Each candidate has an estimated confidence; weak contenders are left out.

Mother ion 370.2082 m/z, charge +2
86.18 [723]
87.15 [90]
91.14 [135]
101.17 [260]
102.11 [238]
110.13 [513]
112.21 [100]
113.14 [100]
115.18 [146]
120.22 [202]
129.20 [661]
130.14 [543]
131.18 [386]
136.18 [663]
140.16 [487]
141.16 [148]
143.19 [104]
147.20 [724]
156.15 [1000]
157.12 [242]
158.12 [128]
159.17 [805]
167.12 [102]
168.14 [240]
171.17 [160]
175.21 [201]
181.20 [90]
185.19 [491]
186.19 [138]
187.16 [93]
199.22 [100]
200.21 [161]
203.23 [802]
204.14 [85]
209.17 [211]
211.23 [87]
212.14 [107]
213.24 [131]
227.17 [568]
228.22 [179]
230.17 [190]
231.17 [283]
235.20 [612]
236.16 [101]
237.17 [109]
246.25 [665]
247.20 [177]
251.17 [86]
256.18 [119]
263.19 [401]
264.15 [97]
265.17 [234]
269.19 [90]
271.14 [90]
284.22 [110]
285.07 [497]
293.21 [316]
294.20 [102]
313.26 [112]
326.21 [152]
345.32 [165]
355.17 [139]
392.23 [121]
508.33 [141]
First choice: TGAALVAH
Reliability: 98%
Backbone bonds with an ion: 5 of 7
From protein: Aldehyde dehydrogenase, mitochondrial (550687, A0A7M7R7A7)
Protein positions: 238-245
Specificity: one end was not made by the enzyme
Annotation:
* 156.15 = y1 +H
* 227.17 = y2 +A
* 326.21 = y3 +V
* 159.17 = b2 +TG
* 230.17 = b3 +A
* 209.17 = y2-18
* 212.14 = b3-18
* 86.18 = imm L/I
* 110.13 = imm H

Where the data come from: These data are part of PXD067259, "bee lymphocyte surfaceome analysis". The specimen is from Apis mellifera. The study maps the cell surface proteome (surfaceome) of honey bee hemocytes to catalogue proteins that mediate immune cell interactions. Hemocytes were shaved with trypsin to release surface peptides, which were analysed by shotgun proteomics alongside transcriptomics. Recorded for this sample: material: hemocytes; extract: cell-surface tryptic shaving peptides. The peptides come from proteins digested with trypsin. Spectra were recorded on Orbitrap Exploris 240 using HCD fragmentation. Fragments were measured at unit resolution, so match them within 0.5 m/z.